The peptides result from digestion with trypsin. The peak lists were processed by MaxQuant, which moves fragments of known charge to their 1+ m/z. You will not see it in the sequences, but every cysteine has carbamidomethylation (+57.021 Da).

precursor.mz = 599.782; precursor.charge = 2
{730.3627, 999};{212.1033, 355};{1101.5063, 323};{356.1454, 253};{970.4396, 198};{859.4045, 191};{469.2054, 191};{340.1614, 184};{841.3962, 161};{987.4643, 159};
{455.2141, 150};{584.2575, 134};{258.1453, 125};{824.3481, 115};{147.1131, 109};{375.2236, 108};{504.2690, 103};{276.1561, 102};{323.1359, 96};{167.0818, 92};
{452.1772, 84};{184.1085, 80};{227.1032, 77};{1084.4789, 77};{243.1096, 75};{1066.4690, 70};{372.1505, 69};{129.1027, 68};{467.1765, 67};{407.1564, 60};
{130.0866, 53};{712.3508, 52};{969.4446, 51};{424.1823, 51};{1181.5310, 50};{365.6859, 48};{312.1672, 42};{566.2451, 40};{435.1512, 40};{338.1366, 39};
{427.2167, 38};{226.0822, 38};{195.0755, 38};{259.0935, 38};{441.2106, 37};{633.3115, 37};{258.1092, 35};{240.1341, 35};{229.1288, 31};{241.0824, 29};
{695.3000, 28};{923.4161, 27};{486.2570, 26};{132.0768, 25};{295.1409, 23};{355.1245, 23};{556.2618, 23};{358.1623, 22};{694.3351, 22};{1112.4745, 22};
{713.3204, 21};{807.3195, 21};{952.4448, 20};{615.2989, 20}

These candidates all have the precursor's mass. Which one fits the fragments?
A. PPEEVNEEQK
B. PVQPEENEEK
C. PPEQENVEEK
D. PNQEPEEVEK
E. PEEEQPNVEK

D, sequence PNQEPEEVEK.

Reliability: 99%
Peak annotations: 730.3627 y6, 212.1033 b2, 1101.5063 y9, 356.1454 int(EPE), 970.4396 y8-NH3, 859.4045 y7, 469.2054 b4, 340.1614 b3, 841.3962 y7-H2O, 987.4643 y8, 455.2141 int(PEEV), 584.2575 int(PEEVE), 258.1453 y2-H2O, 824.3481 b7, 147.1131 y1, 375.2236 y3, 504.2690 y4, 276.1561 y2, 323.1359 b3-NH3, 452.1772 b4-NH3, 184.1085 a2, 227.1032 int(EP), 1084.4789 y9-NH3, 243.1096 int(NQ), 372.1505 int(NQE), 129.1027 y1-H2O, 130.0866 y1-NH3, 712.3508 y6-H2O, 365.6859 y6(2+), 312.1672 a3, 338.1366 int(EPE-H2O), 195.0755 b2-NH3, 259.0935 int(EE), 441.2106 a4, 633.3115 y5, 258.1092 int(QE), 241.0824 int(EE-H2O), 695.3000 b6, 923.4161 b8, 486.2570 y4-H2O, 358.1623 int(EEV), 807.3195 b7-NH3, 615.2989 y5-H2O